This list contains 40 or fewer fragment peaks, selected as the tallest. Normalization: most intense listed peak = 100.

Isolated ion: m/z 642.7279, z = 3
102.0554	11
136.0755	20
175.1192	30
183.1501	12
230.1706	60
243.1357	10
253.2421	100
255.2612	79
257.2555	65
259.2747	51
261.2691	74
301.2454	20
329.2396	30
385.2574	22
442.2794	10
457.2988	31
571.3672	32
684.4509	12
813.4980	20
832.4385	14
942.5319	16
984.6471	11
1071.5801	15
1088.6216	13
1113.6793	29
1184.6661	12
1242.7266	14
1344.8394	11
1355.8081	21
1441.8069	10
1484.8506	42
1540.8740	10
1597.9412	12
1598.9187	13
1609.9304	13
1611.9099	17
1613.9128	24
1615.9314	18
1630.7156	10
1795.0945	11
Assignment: (tmt)-VLELEEELK(tmt)PLR [99%]
Elemental formula: C82[13C]8H154N18[15N]2O25; Residues whose order the peaks leave open: P10-L11
Ion assignments:
  102.0554 E immonium
  175.1192 y1
  230.1706 whole tag
  301.2454 a1
  329.2396 b1
  385.2574 y3
  571.3672 b3
  684.4509 b4
  813.4980 b5
  942.5319 b6
  984.6471 y6
  1071.5801 b7
  1113.6793 y7
  1184.6661 b8
  1242.7266 y8
  1355.8081 y9
  1484.8506 y10
  1597.9412 y11

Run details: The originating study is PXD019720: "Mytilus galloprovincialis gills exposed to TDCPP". Sample species: Mytilus galloprovincialis. The sample: run type: fraction series; material: gills; mixed conditions: control, solvent control (acetone) and TDCPP 10 µg/L at 7 and 28 days; extract: high pH reversed-phase peptide fraction; fraction: fraction 4. Proteins were proteolysed with trypsin. Data acquired on LTQ Orbitrap Elite.